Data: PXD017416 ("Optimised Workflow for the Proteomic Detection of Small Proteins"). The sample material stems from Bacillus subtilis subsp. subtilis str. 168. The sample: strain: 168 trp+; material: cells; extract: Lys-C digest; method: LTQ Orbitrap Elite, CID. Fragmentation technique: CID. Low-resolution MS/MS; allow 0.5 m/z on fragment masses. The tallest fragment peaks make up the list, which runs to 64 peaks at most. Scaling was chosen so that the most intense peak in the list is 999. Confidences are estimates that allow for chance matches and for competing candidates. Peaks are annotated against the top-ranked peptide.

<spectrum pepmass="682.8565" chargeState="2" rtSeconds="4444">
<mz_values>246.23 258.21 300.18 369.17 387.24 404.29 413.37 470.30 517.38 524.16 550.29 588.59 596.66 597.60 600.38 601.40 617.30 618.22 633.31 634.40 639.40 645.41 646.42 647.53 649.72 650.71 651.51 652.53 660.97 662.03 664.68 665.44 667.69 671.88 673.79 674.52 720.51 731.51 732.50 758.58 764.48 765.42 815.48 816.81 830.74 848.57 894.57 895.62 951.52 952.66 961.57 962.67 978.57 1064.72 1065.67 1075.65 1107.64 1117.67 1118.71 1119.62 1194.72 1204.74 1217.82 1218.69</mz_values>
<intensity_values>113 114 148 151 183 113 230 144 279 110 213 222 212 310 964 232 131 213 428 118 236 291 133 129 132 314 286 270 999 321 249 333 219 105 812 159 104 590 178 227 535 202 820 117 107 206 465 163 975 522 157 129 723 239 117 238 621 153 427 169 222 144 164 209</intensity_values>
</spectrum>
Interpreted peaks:
815.48: y7
673.79: parent-H2O++
978.57: y8
1107.64: y9
645.41: y5
517.38: y4
758.58: y6
1194.72: y10
550.29: b4
1218.69: b10
848.57: b7
387.24: b3
961.57: b8
369.17: b3-H2O
646.42: y5 iso1
258.21: b2
404.29: y3
720.51: b6
First choice: [+57.0215]-LSEYGLQLQEK
Estimated confidence: probable
Precursor mass error: +0.1 ppm | Share of listed intensity explained: 30% | Cleavages seen: 9 of 10 | Protein: Small ribosomal subunit protein uS4 (rpsD, P21466) | Residues: 44-54 | Protein's organism: Bacillus subtilis | Observed mass: 1363.698 Da | Residues whose order the peaks leave open: Q9-E10